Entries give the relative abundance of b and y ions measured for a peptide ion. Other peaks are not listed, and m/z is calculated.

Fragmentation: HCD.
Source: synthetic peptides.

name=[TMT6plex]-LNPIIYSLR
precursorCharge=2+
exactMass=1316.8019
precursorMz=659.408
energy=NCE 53
mz	I	ion
175.119	500	y1
288.203	70	y2
326.195	30	y5++
343.254	360	b1
375.235	60	y3
457.297	999	b2
538.298	50	y4
554.350	180	b3
651.382	30	y5
667.434	150	b4
780.518	40	b5
861.519	30	y7

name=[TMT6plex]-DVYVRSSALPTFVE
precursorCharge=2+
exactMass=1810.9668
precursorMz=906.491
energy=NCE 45
mz	I	ion
148.060	230	y1
247.129	140	y2
345.197	999	b1
444.266	559	b2
518.785	90	b7++
554.303	200	b8++
592.298	30	y5
607.329	919	b3
610.845	110	b9++
659.372	80	b10++
706.397	410	b4
709.896	30	b11++
1036.562	90	b7
1107.600	60	b8
1220.684	30	b9

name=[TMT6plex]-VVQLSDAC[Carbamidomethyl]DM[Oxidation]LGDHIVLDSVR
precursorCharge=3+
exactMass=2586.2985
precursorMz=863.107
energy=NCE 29
mz	I	ion
175.119	579	y1
329.239	400	b1
361.219	979	y3
428.307	270	b2
469.775	310	y8++
476.246	310	y4
527.288	130	y9++
555.799	170	y10++
556.366	539	b3
589.330	539	y5
612.341	120	y11++
669.450	410	b4
685.858	180	y12++
688.399	999	y6
756.482	290	b5
801.483	769	y7
823.387	150	y14++
871.509	659	b6
893.919	340	b14++
938.542	529	y8
942.546	480	b7
950.461	240	b15++
1053.569	240	y9
1102.576	170	b8
1110.590	929	y10
1114.050	140	b18++
1207.101	180	b20++
1217.603	719	b9
1223.674	350	y11

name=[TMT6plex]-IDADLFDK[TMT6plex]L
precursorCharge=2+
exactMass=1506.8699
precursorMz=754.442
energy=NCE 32
mz	I	ion
343.254	320	b1
458.281	559	b2
489.360	999	y2
529.318	100	b3
604.387	120	y3
644.345	579	b4
688.895	330	b8++
751.455	130	y4
757.429	140	b5
864.539	300	y5
904.498	70	b6
979.566	70	y6
1019.525	450	b7
1050.603	220	y7
1165.630	180	y8

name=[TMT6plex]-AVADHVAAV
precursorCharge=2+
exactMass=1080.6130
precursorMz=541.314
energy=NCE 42
mz	I	ion
118.086	20	y1
189.123	40	y2
301.207	50	b1
362.203	889	b5++
400.276	70	b2
411.737	70	b6++
447.256	30	b7++
471.313	60	b3
586.340	999	b4
723.399	90	b5

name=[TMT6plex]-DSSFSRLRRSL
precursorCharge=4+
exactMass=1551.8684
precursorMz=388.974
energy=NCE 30
mz	I	ion
132.102	22	y1
266.172	22	y4++
267.512	11	y6+++
296.523	22	y7+++
322.714	44	y5++
345.197	932	b1
345.545	55	y8+++
374.556	22	y9+++
375.235	33	y3
393.554	55	b8+++
403.567	999	y10+++
432.229	500	b2
444.280	122	y7++
445.588	644	b9+++
455.235	33	b6++
474.599	333	b10+++
517.815	144	y8++
519.261	455	b3
561.331	44	y9++
589.828	22	b8++
604.847	44	y10++
666.330	22	b4

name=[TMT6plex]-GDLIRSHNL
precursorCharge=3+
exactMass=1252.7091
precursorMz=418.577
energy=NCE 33
mz	I	ion
132.102	80	y1
246.145	40	y2
370.214	40	y6++
383.204	20	y3
392.748	160	b5++
402.219	380	b2
426.756	20	y7++
436.264	180	b6++
504.793	999	b7++
515.303	140	b3
561.815	250	b8++
626.337	20	y5
628.387	50	b4
739.421	20	y6
871.520	30	b6

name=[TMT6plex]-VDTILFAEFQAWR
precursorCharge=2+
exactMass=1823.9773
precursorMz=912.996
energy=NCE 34
mz	I	ion
175.119	430	y1
329.239	420	b1
361.198	80	y2
432.235	90	y3
444.266	999	b2
545.313	529	b3
560.294	70	y4
658.397	599	b4
707.362	450	y5
771.481	719	b5
836.405	120	y6
907.442	280	y7
918.550	400	b6
989.587	300	b7
1054.510	490	y8
1118.630	470	b8
1167.595	599	y9
1265.698	150	b9
1280.679	290	y10
1381.726	879	y11
1393.756	130	b10
1464.794	110	b11
1496.753	659	y12
1650.873	90	b12

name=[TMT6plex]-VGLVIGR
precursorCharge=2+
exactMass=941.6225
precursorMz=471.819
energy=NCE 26
mz	I	ion
175.119	739	y1
232.140	70	y2
329.239	529	b1
345.224	80	y3
386.260	110	b2
444.293	110	y4
499.344	360	b3
557.377	60	y5
598.413	999	b4
614.398	739	y6
711.497	639	b5
768.518	490	b6

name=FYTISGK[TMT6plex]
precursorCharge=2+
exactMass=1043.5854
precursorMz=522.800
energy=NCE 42
mz	I	ion
311.139	220	b2
376.276	240	y1
412.187	70	b3
433.297	340	y2
520.329	999	y3
633.413	220	y4
734.461	200	y5
897.524	10	y6

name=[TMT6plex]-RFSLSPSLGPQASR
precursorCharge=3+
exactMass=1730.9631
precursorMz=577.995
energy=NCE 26
mz	I	ion
175.119	210	y1
193.639	40	b1++
262.151	40	y2
267.173	30	b2++
279.653	280	y5++
308.164	170	y6++
310.690	70	b3++
333.188	100	y3
364.706	60	y7++
367.232	80	b4++
386.271	10	b1
410.748	559	b5++
456.749	569	y9++
459.274	70	b6++
461.247	60	y4
500.265	80	y10++
502.790	470	b7++
558.299	579	y5
559.332	689	b8++
587.843	799	b9++
615.321	999	y6
636.369	20	b10++
700.398	250	b11++
728.405	230	y7
733.456	70	b4
735.917	180	b12++
779.433	230	b13++
815.437	220	y8
820.488	210	b5
912.490	340	y9
999.522	60	y10
1004.573	100	b7
1112.606	20	y11
1117.657	50	b8
1174.678	70	b9
1199.638	10	y12

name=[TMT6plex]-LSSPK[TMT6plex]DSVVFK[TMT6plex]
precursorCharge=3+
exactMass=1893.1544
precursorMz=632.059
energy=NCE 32
mz	I	ion
343.254	270	b1
376.276	200	y1
430.286	90	b2
486.318	70	b5++
517.318	110	b3
523.344	280	y2
543.832	999	b6++
587.348	160	b7++
622.413	290	y3
636.882	290	b8++
686.416	290	b9++
689.429	260	y8++
721.481	70	y4
732.945	150	y9++
759.950	140	b10++
776.461	490	y10++
808.513	410	y5
923.540	50	y6
1086.656	40	b6

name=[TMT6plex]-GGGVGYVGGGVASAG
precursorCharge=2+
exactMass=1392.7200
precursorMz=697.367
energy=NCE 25
mz	I	ion
147.076	107	y2
234.108	178	y3
305.146	161	y4
401.235	18	b3
500.303	89	b4
557.324	89	b5
575.278	89	y8
674.347	54	y9
720.388	624	b6
819.456	767	b7
876.478	232	b8
933.499	178	b9
990.521	999	b10
1089.589	375	b11
1160.626	214	b12
1247.658	18	b13

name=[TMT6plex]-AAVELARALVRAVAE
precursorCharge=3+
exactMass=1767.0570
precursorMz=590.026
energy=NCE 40
mz	I	ion
148.060	300	y1
219.098	310	y2
301.207	140	b1
318.166	10	y3
372.244	280	b2
470.793	160	b7++
471.313	490	b3
492.801	50	y9++
506.311	100	b8++
528.320	30	y10++
545.304	80	y5
562.853	240	b9++
584.862	450	y11++
600.355	999	b4
612.387	230	b10++
644.373	130	y6
649.383	20	y12++
698.917	40	y13++
713.440	260	b5
734.436	150	y14++
757.457	180	y7
784.477	90	b6
828.494	350	y8